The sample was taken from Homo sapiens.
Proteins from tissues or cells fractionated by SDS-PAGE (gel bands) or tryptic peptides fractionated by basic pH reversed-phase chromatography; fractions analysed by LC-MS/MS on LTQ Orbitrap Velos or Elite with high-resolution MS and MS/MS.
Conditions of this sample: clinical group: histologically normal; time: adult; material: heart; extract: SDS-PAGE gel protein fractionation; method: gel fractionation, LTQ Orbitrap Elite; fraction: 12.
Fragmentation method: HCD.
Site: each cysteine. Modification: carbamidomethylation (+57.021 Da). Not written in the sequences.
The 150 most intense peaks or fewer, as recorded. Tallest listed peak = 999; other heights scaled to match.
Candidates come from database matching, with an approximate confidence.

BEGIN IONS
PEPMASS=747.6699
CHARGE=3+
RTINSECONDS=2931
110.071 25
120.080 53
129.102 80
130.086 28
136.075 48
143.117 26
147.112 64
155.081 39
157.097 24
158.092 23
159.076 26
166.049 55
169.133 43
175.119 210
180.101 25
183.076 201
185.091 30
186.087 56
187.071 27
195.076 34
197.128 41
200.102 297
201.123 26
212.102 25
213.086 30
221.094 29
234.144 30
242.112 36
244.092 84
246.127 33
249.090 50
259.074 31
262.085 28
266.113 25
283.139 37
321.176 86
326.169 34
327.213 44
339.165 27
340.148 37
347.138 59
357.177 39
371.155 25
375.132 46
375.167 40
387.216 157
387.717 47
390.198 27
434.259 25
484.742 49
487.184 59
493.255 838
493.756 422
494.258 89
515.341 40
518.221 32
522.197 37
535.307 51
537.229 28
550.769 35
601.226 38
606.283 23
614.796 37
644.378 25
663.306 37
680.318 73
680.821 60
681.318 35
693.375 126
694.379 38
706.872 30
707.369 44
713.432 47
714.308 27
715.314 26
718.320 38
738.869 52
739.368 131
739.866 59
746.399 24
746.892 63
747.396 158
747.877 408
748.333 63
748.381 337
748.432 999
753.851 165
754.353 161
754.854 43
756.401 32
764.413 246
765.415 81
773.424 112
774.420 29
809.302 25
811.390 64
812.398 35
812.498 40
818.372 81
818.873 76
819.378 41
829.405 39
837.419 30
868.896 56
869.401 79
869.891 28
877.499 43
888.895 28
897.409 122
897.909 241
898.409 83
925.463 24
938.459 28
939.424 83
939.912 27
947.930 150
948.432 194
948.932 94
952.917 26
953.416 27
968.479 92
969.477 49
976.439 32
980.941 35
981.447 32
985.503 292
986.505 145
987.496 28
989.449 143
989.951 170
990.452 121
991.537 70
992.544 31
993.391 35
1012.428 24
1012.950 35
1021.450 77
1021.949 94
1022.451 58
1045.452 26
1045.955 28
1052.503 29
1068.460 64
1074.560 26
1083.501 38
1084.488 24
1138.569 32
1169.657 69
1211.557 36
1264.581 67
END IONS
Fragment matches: 120.08: imm F; 158.09: y1-NH3; 159.08: internal TG; 175.12: y1; 183.08: b2-NH3; 185.09: internal DP-CO; 200.10: b2; 213.09: internal DP; 221.09: internal M(+15.99)T-CO; 244.09: internal QD; 249.09: internal M(+15.99)T; 283.14: b3-CH4SO; 347.14: b3; 375.13: internal MQD; 387.22: y6 2+; 387.72: y6 2+ isotope; 484.74: y8-NH3 2+; 493.26: y8 2+; 493.76: y8 2+ isotope; 494.26: y8 2+ 2nd isotope; 515.34: y4; 522.20: internal FMQD; 550.77: y9 2+; 606.28: y10-NH3 2+; 614.80: y10 2+; 644.38: y5; 680.32: y11 2+; 680.82: y11 2+ isotope; 681.32: y11 2+ 2nd isotope; 753.85: y12 2+; 754.35: y12 2+ isotope; 754.85: y12 2+ 2nd isotope; 756.40: y6-NH3; 773.42: y6; 818.37: y13 2+; 818.87: y13 2+ isotope; 819.38: y13 2+ 2nd isotope; 868.90: y14 2+; 869.40: y14 2+ isotope; 888.90: y15-NH3 2+; 897.41: y15 2+; 897.91: y15 2+ isotope; 898.41: y15 2+ 2nd isotope; 939.42: y16-NH3 2+; 947.93: y16 2+; 948.43: y16 2+ isotope; 948.93: y16 2+ 2nd isotope; 968.48: y8-NH3; 969.48: y8-NH3 isotope; 985.50: y8; 986.51: y8 isotope; 989.45: y17-CH4SO 2+; 989.95: y17-CH4SO 2+ isotope; 990.45: y17-CH4SO 2+ 2nd isotope; 1021.45: y17 2+; 1021.95: y17 2+ isotope; 1022.45: y17 2+ 2nd isotope; 1083.50: y9-NH3; 1211.56: y10-NH3
Proposed sequence: AQM(+15.99)TGTEFMQDPDEEALRR
Match confidence: 99%
Other contenders: n/a
Modified residues: oxidation on M3; Monoisotopic mass: 2239.9838 Da; Precursor mass error: +1.8 ppm; Measured neutral mass: 2239.988 Da; Residues the ladder does not order: A1-Q2, P12-D13, A16-R18